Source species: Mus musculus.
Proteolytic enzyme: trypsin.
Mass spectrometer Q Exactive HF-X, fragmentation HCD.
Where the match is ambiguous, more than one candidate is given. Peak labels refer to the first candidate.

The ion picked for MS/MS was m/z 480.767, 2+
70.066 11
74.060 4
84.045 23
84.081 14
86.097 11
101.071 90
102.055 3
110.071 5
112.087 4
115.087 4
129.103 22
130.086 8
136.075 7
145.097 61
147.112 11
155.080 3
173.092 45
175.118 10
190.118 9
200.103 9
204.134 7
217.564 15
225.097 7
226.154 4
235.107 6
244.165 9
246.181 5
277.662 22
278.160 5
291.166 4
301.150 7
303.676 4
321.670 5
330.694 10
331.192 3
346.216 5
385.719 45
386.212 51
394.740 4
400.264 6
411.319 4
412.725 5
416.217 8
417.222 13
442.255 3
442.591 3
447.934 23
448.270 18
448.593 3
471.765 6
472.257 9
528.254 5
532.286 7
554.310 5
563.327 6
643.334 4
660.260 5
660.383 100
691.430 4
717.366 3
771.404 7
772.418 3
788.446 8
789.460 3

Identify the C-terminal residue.
K (lysine).

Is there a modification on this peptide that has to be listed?
No, none to report.

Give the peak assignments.
147.112 y1
244.165 y2
400.264 y3
563.327 y4
660.383 y5
330.694 y5++
788.446 y6
173.092 b2
301.150 b3
717.366 b6
129.103 y1-H2O
130.086 y1-NH3
226.154 y2-H2O
771.404 y6-NH3
386.212 y6-NH3++
155.080 b2-H2O
74.060 a1
145.097 a2
471.765 precursor-H2O++
472.257 precursor-NH3++
200.103 int(AQ)
417.222 int(PYR)
70.066 imm P
84.045 imm Q-NH3
84.081 imm K-NH3
101.071 imm Q
112.087 imm R-NH3
136.075 imm Y

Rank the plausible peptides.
{"TAQPYRPK": "confident, 99%"}

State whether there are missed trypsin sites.
Zero.

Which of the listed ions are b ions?
b2, b3 and b6.